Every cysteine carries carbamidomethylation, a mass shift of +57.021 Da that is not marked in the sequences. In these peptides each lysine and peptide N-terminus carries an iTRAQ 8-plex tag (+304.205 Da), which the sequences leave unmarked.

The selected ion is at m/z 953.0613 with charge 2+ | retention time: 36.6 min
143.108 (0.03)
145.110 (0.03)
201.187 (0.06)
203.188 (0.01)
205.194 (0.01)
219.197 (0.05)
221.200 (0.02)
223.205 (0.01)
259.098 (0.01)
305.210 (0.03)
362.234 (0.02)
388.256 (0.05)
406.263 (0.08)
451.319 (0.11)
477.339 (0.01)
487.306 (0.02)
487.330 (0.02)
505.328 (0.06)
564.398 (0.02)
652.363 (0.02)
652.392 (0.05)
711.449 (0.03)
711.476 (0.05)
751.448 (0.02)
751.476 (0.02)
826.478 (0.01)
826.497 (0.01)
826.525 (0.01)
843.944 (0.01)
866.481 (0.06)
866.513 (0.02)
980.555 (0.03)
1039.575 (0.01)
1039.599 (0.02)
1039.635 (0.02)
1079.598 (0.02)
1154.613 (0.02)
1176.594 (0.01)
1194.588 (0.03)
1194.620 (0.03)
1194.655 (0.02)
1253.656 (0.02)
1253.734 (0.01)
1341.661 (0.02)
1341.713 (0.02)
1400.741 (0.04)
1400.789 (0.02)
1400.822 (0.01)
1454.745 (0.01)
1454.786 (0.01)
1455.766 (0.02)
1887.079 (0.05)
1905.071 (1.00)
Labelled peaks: 451.319 = y1 | 406.263 = b1 | 505.328 = b2 | 866.481 = b5 | 652.392 = b3 | 711.476 = y3 | 1194.620 = b8 | 305.210 = tag ion | 751.476 = b4 | 564.398 = y2 | 1154.613 = y7 | 1039.599 = y6 | 1341.713 = b9 | 1079.598 = b7 | 1400.789 = y9 | 826.497 = y4 | 477.339 = a2 | 1454.786 = b10
Best match: TVFVDNVDFLK
Probability: 99%
Modified residues: only the fixed ones | Chemical formula: C75[13C]14H141N19[15N]2O24 | Mass error: +11.1 ppm | Explained intensity: 27% | Backbone bonds with an ion: 9 of 10 | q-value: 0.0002 | Source protein: lactoylglutathione lyase (Ahy_A03g014445, A0A445DY22) | Protein positions: 354-364 | Organism: Arachis hypogaea | Neutral mass: 1904.108 Da

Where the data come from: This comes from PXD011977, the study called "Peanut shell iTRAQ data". Organism: Arachis hypogaea. Conditions of this sample: run type: fraction series; material: shell; extract: high-pH reversed-phase peptide fraction; itraq channels: mixed treatment conditions. Proteins were digested with trypsin. Instrument = TripleTOF 5600.